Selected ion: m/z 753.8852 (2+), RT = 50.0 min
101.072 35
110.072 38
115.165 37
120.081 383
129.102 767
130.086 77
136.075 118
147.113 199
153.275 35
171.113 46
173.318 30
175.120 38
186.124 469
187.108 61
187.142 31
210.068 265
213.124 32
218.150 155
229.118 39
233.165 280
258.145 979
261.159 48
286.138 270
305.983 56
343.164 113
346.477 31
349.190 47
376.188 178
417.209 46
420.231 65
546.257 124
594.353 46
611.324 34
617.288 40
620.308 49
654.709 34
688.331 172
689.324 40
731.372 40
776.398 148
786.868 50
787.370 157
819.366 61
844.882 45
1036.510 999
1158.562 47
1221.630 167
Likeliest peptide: [+57.0215]-DLGKPYGVEAAMAK (prob. 0.55); alternatively DLGK[+57.0215]PYGVEAAMAK (prob. 0.10); alternatively D[+57.0215]LGKPYGVEAAMAK (prob. 0.05)
Ions assigned under the best match:
147.113: y1
218.150: y2
349.190: y3
420.231: y4
620.308: y6
776.398: y8
1036.510: y10
1221.630: y12
611.324: y12^2
286.138: b2
343.164: b3
731.372: b6
1158.562: b11
129.102: y1-H2O
130.086: y1-NH3
258.145: a2
171.113: internal LG
186.124: internal GK
229.118: internal VE
546.257: internal PYGVE
136.075: Y immonium

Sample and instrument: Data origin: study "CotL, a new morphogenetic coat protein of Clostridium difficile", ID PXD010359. The sample analysed here came from Clostridioides difficile 630. Experimental condition: strain: 630; material: spores; extract: total spore proteins, urea 8 M. Digestion of the proteins employed trypsin. MS2 spectra: HCD, acquired on Q Exactive HF.